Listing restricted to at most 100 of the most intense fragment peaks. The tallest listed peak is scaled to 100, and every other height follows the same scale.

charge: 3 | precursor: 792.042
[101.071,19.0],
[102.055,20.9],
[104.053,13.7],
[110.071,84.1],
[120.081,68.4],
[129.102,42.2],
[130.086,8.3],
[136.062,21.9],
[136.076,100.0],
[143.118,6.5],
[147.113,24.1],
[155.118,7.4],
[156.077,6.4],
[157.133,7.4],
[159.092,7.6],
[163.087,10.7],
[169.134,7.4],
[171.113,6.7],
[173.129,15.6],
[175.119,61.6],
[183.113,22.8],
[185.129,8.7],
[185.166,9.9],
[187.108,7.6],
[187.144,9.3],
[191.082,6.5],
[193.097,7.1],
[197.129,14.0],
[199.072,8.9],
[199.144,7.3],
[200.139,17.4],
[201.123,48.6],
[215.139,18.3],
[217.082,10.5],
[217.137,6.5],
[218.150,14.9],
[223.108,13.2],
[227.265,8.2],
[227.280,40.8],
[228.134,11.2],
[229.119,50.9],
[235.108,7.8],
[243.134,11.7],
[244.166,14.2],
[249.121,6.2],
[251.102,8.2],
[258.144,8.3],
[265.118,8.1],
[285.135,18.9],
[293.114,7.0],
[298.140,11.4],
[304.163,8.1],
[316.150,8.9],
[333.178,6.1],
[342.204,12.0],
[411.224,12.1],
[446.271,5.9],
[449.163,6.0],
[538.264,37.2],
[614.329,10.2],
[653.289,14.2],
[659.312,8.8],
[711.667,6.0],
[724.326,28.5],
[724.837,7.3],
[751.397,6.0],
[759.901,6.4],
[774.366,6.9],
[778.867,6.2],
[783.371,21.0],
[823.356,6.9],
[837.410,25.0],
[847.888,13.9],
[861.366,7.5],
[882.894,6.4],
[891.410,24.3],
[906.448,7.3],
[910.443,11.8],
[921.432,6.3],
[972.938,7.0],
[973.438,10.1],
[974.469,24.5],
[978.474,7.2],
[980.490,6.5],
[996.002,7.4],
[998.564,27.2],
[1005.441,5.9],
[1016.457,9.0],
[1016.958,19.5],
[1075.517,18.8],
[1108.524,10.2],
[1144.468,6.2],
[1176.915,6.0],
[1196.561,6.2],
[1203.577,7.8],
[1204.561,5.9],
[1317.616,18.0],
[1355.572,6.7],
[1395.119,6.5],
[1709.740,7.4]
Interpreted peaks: 101.07 -> imm. Q; 102.06 -> imm. E; 110.07 -> imm. H; 120.08 -> imm. F; 136.08 -> imm. Y; 157.13 -> internal-LA-28; 175.12 -> y1; 185.13 -> internal-LA; 199.07 -> internal-SE-18; 201.12 -> a2; 217.08 -> internal-SE; 223.11 -> internal-SY-28; 229.12 -> b2; 235.11 -> internal-AY; 249.12 -> internal-TF; 251.10 -> internal-SY; 265.12 -> internal-YE-28; 293.11 -> internal-YE; 298.14 -> internal-DLS-18; 304.16 -> y2; 316.15 -> internal-DLS; 342.20 -> b3; 411.22 -> b4-18; 538.26 -> y4; 653.29 -> y5; 659.31 -> y11^2; 724.33 -> y6; 774.37 -> y13-18^2; 783.37 -> y13^2; 837.41 -> y7; 847.89 -> y14^2; 882.89 -> y15-17^2; 891.41 -> y15^2; 972.94 -> y16^2; 973.44 -> y16^2+i; 974.47 -> y8; 1016.46 -> y17^2; 1016.96 -> y17^2+i; 1075.52 -> y9; 1203.58 -> y10; 1317.62 -> y11
Possible identities:
1. LDLSYSETFNQTHLADAYER isolated at M+1, probability 90%
Modified residues: none | Calculated mass: 2372.0921 Da | Cleavages seen: 16 of 19

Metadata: Protein cleavage by trypsin. How were the ions fragmented? By HCD.